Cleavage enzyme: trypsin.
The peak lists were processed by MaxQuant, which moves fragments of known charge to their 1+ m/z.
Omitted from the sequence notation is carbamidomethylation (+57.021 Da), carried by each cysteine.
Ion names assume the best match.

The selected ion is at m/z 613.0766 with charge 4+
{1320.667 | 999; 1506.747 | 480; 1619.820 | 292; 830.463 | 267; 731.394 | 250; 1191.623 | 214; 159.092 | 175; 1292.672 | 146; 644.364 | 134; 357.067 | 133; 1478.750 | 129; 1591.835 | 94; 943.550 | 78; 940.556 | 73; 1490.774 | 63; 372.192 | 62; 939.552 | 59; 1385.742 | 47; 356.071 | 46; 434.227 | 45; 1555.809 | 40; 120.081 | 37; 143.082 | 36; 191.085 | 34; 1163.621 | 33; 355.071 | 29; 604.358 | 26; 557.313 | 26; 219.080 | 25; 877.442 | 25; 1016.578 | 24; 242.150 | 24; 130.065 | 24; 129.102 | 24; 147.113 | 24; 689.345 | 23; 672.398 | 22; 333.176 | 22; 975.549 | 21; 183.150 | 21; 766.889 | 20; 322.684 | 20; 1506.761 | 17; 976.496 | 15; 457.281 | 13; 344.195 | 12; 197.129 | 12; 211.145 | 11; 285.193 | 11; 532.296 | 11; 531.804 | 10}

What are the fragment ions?
129.10 = y1-H2O, 147.11 = y1, 159.09 = imm(W), 183.15 = internal PI-CO, 211.15 = internal PI, 322.68 = y6++, 333.18 = y3, 434.23 = y4, 531.80 = b10++, 644.36 = y6, 731.39 = y7, 830.46 = y8, 943.55 = y9, 975.55 = b9, 976.50 = y18-NH3++, 1191.62 = b11, 1292.67 = a12, 1320.67 = b12, 1478.75 = a13, 1506.75 = b13, 1591.84 = a14, 1619.82 = b14

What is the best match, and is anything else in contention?
RARPQPTPASEEWLVSPITGEK
Confidence: firm

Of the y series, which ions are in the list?
y1, y3, y4, y6, y7, y8 and y9.